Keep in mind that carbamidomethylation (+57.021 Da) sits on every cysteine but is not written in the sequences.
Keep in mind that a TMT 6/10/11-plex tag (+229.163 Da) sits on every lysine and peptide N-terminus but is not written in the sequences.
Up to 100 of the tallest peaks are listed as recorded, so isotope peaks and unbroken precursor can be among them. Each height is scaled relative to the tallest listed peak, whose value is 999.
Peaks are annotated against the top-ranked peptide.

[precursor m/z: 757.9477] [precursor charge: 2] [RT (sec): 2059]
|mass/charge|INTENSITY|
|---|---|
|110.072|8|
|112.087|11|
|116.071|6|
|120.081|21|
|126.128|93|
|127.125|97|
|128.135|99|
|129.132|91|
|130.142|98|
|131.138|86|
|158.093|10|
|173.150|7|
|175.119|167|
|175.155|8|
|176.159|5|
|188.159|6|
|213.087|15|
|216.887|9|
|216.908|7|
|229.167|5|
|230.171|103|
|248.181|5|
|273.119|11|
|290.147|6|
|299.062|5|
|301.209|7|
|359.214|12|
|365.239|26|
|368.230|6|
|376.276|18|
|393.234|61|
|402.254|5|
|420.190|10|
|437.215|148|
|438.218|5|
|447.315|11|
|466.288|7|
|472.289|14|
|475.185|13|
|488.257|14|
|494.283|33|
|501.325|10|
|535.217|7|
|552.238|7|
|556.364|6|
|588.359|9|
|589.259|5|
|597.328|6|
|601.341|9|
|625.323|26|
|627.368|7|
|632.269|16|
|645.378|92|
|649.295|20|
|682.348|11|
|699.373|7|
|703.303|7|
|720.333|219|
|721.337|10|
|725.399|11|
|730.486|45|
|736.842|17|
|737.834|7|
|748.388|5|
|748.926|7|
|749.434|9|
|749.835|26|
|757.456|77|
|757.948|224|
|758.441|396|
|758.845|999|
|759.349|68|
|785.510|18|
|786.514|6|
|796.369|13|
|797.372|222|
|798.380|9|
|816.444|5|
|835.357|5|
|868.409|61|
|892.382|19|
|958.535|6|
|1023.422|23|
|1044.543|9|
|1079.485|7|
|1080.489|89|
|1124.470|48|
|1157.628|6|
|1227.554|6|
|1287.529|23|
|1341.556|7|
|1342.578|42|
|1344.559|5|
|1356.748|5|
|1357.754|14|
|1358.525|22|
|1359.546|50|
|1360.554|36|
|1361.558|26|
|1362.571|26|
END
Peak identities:
y1 +K	376.276
y2 +A	447.315
y5 +PLQ	785.510
b1 +E	359.214
b2 +E	488.257
b3 +I	601.341
precursor-NH3++	749.434
precursor++	757.948
cleaved tag	230.171
reporter ion	126.128
reporter ion	127.125
reporter ion	128.135
reporter ion	129.132
reporter ion	130.142
reporter ion	131.138
y5 iso1	786.514
Possible identities:
1) EEIEPLQAK (prob. 0.90)
Error: +3.4 ppm; Explained intensity: 22%; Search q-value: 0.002; Observed mass: 1513.881 Da; Order not fixed by the main ion series: P5-Q7
Likely co-fragmented peptide: YTMGDAPDFDR/2 at m/z 758.85, with y1 175.119, y2 290.147, y3 437.215, b2 494.283, y4 552.238, b3 625.323, y5 649.295, b4 682.348, y6 720.333, b5 797.372, y7 835.357, b6 868.409, y8 892.382, y9 1023.422, b8 1080.489, y10 1124.470, b9 1227.554, b10 1342.578

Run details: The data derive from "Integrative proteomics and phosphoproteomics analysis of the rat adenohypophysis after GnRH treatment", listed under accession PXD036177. Sample origin: Rattus norvegicus. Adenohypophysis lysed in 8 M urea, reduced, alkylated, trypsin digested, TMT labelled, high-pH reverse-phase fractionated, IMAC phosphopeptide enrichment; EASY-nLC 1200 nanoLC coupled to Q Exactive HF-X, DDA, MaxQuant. The sample: material: adenohypophysis; multiplexed conditions: negative control and GnRH (gonadorelin) treated. The peptides result from digestion with trypsin. Fragmentation was carried out by HCD.